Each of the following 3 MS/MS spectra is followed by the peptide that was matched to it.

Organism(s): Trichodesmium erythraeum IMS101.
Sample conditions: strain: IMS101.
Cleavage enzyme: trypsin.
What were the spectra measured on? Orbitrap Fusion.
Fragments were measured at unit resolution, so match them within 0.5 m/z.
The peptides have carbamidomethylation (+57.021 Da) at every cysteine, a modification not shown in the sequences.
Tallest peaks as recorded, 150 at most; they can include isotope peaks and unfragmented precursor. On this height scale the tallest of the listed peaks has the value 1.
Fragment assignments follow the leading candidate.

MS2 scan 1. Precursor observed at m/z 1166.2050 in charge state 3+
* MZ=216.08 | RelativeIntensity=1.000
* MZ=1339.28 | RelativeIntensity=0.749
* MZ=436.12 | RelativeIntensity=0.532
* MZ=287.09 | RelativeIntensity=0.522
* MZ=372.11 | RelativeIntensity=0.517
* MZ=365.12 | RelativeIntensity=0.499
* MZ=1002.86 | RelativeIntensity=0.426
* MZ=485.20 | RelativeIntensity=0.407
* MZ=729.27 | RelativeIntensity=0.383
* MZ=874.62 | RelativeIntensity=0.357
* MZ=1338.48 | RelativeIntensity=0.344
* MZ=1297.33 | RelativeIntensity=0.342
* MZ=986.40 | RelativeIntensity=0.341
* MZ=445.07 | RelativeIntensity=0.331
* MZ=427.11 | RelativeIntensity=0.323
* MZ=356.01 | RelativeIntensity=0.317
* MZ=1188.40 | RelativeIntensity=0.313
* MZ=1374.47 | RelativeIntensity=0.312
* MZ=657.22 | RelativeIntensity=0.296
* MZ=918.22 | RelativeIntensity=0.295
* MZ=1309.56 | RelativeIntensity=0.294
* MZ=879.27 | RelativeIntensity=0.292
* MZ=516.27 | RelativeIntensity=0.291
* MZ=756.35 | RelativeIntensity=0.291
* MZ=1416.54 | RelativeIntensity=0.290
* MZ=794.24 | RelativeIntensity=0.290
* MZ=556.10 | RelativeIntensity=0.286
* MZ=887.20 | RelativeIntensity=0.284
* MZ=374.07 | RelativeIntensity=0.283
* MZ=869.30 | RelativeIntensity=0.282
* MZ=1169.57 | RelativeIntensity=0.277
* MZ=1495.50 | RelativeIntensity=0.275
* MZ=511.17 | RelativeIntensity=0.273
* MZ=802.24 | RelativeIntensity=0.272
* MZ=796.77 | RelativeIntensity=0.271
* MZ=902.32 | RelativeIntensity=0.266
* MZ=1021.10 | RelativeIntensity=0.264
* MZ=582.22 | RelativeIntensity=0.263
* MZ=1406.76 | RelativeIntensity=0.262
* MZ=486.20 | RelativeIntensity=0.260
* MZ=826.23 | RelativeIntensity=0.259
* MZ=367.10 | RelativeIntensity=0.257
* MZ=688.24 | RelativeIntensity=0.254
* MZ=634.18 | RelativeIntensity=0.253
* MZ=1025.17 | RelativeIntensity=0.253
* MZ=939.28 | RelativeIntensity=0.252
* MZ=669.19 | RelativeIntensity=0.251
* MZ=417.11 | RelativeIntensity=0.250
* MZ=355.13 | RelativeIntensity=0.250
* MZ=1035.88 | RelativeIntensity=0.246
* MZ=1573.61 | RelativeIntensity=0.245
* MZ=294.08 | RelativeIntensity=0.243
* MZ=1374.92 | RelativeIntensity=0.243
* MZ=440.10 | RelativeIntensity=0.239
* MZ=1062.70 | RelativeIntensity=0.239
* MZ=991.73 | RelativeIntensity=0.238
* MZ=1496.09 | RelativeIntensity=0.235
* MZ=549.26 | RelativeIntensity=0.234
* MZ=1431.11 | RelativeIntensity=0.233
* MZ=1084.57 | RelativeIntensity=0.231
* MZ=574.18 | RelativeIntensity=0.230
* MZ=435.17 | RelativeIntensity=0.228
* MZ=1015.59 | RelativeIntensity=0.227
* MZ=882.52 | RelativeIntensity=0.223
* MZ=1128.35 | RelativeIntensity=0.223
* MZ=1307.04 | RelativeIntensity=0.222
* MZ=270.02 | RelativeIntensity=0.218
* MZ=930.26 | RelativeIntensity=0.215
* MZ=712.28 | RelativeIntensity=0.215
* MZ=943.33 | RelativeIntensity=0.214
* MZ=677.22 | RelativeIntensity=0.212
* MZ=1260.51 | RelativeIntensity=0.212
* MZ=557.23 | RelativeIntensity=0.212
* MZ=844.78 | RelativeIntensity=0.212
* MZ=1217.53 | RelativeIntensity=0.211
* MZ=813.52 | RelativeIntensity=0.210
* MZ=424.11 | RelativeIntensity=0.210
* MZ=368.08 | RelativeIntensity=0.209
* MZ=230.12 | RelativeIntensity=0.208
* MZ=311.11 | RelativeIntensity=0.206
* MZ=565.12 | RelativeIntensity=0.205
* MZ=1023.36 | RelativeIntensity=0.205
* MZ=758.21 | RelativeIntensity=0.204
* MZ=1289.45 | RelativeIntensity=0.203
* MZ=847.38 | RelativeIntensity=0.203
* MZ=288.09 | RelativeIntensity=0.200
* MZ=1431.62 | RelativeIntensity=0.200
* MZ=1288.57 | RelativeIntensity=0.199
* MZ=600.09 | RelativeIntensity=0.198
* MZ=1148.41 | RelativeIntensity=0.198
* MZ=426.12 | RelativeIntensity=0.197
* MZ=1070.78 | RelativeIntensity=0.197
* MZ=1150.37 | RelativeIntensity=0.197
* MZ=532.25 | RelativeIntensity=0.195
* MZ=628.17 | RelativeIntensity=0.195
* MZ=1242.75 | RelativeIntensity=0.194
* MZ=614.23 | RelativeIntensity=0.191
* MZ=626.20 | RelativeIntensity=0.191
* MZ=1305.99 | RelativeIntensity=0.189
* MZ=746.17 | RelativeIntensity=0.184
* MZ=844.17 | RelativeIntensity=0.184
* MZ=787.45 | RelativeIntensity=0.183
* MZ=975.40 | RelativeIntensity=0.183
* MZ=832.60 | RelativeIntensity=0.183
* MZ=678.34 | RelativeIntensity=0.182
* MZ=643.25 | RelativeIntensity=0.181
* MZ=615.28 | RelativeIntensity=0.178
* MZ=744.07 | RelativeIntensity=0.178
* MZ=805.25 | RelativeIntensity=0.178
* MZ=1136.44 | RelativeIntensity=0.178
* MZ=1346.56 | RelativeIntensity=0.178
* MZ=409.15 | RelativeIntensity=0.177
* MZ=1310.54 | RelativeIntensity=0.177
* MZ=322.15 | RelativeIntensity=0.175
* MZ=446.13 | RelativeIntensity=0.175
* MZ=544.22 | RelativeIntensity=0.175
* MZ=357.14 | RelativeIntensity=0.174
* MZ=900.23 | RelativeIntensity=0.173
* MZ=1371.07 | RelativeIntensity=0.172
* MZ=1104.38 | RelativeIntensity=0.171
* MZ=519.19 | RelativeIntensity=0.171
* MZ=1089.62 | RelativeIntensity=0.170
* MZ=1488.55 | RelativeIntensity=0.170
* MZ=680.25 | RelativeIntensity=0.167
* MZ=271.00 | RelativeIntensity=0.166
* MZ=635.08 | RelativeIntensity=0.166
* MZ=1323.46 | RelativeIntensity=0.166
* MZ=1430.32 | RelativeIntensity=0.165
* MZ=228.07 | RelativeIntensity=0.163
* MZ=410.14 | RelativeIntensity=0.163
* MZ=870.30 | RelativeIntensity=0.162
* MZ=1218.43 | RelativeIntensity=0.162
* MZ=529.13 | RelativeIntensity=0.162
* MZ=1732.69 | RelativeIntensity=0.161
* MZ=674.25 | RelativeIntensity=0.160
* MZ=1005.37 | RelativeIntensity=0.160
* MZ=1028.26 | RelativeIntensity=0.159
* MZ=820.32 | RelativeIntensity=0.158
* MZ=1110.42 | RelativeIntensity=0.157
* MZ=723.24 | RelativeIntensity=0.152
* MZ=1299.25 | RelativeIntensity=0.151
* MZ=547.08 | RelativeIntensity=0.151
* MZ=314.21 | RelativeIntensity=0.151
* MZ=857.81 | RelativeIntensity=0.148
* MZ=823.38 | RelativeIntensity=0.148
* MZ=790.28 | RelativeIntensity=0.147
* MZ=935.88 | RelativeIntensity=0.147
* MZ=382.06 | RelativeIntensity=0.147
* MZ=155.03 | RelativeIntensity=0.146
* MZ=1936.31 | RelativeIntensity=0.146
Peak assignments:
- y2, 294.08
- y3, 365.12
- y4, 436.12
- y5, 549.26
- y6, 678.34
- y12, 1323.46
- y23^2, 1305.99
- b2, 216.08
- b3, 287.09
- b4, 374.07
- b5, 445.07
- b6, 574.18
- b11, 943.33
- b17, 1732.69
- b23^2, 1188.40
- y5-NH3, 532.25
- b3-NH3, 270.02
- b4-H2O, 356.01
- b5-H2O, 427.11
Match: SQASAELAGAGLEEDFRQLEANSDVDDELAAM[Oxidation]K
Certainty: 0.90
Next best: none found

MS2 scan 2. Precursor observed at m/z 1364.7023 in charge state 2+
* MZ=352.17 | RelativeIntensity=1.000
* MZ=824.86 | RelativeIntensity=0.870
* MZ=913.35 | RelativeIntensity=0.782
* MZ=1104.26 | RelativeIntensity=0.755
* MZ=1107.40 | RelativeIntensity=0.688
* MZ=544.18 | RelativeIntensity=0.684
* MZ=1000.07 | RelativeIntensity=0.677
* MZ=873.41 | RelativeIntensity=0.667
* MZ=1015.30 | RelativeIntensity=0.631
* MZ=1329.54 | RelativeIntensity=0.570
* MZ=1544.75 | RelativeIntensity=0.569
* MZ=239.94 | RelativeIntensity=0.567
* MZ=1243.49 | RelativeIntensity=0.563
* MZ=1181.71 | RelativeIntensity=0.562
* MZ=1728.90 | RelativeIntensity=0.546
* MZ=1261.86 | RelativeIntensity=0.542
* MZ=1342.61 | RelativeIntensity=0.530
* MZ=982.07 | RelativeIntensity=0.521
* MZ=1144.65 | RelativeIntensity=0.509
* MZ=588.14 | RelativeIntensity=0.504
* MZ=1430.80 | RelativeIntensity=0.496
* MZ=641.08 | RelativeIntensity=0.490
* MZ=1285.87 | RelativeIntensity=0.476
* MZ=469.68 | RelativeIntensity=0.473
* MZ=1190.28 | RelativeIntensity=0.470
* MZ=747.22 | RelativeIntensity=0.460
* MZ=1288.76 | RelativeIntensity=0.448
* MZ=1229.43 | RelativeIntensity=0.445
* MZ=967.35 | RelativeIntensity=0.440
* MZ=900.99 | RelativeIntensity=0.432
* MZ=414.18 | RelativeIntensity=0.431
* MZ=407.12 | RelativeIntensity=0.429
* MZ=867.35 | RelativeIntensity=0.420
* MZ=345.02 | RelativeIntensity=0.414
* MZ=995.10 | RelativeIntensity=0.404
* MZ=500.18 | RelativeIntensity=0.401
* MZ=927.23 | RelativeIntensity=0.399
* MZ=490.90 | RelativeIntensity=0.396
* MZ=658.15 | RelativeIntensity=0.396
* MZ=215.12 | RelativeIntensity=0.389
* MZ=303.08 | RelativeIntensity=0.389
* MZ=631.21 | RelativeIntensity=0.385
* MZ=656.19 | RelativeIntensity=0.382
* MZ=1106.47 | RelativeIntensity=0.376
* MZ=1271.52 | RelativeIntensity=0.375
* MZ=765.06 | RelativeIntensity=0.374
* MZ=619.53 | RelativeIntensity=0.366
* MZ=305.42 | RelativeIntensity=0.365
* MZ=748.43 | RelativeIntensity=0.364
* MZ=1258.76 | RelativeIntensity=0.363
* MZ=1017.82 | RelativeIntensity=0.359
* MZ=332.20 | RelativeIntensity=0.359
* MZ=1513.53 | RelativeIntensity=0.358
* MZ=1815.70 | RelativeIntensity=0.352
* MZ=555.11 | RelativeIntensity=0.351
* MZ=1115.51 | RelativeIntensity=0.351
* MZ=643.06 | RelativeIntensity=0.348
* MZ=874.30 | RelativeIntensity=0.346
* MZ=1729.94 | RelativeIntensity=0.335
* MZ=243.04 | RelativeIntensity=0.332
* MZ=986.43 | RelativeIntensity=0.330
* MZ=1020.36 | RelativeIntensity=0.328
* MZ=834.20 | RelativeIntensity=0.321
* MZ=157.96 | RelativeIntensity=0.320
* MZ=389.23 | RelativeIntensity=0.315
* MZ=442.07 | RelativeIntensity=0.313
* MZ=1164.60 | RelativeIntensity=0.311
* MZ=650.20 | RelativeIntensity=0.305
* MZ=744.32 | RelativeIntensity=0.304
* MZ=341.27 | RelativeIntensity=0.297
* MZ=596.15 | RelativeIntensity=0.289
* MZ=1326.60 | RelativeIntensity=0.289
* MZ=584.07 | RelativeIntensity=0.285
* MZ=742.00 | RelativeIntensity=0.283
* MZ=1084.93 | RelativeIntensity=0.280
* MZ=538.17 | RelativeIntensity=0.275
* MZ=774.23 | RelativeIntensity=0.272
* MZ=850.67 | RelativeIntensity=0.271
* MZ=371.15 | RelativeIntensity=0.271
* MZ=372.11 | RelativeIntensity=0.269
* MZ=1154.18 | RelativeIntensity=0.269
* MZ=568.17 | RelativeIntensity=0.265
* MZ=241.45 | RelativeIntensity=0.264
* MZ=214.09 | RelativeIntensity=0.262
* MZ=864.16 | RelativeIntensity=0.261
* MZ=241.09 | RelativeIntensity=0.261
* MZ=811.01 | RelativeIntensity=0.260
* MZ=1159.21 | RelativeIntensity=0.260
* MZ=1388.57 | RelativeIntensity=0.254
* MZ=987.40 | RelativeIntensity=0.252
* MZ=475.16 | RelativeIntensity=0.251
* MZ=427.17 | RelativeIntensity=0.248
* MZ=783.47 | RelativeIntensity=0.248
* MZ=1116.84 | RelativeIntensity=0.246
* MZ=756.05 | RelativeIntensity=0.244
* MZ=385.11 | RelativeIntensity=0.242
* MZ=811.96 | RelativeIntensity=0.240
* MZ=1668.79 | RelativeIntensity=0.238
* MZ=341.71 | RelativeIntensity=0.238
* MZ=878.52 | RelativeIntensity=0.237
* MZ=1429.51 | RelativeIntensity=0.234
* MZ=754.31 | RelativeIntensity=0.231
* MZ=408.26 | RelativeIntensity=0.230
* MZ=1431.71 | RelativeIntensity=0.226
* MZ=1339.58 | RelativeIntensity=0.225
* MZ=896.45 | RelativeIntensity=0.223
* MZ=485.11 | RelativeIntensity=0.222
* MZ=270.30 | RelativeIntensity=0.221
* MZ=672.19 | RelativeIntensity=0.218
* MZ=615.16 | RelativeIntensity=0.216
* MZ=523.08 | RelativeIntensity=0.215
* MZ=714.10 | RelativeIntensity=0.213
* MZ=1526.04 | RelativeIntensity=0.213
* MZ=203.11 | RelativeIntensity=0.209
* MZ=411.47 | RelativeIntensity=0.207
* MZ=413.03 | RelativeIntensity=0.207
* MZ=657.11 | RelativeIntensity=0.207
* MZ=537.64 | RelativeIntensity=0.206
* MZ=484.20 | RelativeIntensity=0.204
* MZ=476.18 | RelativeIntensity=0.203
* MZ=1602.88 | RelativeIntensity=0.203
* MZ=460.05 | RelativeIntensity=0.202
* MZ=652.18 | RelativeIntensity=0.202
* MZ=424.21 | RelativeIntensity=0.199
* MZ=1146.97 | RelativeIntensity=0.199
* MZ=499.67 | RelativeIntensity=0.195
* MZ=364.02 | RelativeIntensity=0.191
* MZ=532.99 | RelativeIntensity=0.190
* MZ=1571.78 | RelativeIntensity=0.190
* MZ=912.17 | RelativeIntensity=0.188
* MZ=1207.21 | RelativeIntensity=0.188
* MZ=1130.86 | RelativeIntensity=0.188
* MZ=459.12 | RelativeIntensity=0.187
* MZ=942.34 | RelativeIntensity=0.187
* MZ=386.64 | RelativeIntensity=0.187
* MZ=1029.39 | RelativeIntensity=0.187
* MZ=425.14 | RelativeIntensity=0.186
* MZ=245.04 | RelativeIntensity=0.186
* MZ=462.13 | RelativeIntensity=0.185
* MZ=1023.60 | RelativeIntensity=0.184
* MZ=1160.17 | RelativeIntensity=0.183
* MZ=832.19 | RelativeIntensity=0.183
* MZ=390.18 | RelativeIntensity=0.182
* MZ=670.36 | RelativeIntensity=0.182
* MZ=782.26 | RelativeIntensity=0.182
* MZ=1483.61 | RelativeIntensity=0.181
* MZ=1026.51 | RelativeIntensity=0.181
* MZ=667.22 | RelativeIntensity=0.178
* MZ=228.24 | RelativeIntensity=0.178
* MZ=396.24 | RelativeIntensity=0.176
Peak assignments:
- y2, 303.08
- y4, 544.18
- y6, 744.32
- y7, 873.41
- y8, 986.43
- y9, 1115.51
- y11, 1342.61
- y15, 1728.90
- y16, 1815.70
- y22^2, 1243.49
- b2, 243.04
- b3, 372.11
- b4, 500.18
- b8, 913.35
- y3-H2O, 413.03
- b7-H2O, 782.26
- b14-NH3, 1483.61
- a2, 215.12
- y7 13C, 874.30
- y8 13C, 987.40
- y15 13C, 1729.94
Match: IEEQVSNISEGLSNIEIESLIQQR
Certainty: 0.99
Next best: none found

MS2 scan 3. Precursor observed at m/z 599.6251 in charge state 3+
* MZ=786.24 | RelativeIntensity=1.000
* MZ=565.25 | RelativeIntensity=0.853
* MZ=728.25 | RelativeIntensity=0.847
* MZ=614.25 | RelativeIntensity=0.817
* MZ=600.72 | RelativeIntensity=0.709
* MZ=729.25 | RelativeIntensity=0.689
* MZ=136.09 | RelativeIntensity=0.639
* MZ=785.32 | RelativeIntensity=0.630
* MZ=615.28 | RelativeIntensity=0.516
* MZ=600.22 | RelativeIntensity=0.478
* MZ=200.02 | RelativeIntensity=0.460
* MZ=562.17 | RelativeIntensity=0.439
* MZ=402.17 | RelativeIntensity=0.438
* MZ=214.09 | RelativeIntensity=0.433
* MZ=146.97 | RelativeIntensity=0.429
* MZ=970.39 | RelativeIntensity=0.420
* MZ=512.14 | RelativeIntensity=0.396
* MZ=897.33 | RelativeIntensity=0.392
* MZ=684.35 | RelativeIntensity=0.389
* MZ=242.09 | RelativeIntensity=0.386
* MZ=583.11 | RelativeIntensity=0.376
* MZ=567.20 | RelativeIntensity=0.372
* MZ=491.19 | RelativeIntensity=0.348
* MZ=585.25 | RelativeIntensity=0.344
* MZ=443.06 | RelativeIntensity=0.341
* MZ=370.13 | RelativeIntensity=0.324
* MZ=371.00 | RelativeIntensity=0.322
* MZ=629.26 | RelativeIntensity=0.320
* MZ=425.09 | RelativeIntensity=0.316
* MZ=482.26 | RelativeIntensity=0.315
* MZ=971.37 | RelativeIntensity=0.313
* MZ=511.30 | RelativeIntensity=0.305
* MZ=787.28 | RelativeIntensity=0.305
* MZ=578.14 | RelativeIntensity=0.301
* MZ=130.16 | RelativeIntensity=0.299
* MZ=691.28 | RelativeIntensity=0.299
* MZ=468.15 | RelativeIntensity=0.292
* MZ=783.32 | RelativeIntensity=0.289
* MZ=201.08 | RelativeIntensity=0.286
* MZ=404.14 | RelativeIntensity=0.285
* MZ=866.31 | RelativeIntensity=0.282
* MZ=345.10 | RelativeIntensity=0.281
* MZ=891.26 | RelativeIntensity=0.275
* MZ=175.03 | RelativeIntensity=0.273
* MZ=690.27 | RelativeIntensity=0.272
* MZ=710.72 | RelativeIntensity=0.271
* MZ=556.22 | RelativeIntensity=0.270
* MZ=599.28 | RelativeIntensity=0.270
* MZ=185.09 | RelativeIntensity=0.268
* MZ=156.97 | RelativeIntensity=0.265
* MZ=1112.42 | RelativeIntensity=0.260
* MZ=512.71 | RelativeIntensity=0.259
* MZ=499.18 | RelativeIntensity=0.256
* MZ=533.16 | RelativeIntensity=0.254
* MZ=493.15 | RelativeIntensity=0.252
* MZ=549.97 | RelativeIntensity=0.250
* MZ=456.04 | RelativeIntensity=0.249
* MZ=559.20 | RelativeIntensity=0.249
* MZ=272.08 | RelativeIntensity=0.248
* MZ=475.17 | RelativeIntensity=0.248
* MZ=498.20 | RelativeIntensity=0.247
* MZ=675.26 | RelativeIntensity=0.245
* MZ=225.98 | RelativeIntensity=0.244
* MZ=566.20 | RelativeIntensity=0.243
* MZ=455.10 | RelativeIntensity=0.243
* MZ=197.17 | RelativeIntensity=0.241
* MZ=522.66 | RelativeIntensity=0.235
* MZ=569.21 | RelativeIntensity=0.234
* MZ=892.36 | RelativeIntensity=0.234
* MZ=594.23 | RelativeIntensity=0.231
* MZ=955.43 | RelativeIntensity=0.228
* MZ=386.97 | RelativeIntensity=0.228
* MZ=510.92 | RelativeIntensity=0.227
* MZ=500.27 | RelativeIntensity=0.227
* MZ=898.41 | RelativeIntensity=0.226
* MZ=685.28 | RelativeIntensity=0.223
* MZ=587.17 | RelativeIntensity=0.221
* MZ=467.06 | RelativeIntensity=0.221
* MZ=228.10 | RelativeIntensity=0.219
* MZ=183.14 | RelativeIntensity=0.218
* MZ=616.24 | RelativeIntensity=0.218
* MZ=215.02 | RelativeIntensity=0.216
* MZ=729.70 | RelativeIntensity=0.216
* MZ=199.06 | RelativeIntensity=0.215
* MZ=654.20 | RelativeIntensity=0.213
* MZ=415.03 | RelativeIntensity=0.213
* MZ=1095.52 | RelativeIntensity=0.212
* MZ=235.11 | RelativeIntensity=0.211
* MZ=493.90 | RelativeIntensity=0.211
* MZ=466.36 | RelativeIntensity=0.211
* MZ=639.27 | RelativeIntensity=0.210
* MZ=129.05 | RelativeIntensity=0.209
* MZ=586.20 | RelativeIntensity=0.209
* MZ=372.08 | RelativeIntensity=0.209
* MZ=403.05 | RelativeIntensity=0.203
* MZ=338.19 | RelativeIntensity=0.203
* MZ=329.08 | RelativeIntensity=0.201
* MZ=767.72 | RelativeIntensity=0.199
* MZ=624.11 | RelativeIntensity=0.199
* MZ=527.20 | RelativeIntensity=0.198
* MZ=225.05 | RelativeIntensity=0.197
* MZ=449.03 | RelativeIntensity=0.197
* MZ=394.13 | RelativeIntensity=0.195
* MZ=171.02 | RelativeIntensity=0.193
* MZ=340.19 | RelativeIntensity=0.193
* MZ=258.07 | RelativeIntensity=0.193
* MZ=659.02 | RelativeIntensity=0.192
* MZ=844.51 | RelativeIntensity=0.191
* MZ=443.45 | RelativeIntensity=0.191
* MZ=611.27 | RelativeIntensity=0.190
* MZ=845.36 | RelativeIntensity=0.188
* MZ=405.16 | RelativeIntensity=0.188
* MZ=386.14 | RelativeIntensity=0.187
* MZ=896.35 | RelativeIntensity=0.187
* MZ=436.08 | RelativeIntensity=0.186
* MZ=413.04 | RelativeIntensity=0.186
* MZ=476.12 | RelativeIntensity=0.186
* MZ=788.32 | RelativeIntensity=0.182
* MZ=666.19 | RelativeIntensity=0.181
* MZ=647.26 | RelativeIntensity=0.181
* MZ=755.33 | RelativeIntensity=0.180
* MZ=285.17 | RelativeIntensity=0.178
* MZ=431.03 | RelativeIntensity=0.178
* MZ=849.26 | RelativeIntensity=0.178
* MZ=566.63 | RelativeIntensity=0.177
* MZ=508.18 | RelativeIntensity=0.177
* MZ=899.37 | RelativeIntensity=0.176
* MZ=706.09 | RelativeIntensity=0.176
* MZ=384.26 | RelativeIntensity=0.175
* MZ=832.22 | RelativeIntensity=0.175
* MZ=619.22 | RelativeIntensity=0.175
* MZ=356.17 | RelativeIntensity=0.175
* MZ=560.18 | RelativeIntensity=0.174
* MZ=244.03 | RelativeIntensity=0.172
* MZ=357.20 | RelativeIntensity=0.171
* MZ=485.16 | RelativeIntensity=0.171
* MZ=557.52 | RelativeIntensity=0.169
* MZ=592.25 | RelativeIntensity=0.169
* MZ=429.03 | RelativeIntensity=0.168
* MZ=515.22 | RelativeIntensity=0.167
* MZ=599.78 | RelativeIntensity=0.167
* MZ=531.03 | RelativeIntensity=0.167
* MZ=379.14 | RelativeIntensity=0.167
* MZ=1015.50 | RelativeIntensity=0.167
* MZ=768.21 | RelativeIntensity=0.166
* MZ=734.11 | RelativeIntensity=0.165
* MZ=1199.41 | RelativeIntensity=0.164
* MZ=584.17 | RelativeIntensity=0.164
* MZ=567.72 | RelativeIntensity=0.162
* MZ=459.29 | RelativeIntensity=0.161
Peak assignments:
- y1, 175.03
- y3, 402.17
- y4, 565.25
- y5, 728.25
- b4, 404.14
- b5, 567.20
- b6, 654.20
- b10, 970.39
- b4-H2O, 386.14
- imm(Y), 136.09
- y4 13C, 566.20
- b10 13C, 971.37
Match: KGFAYSSGGDVYYQVR
Certainty: 0.90
Next best: none found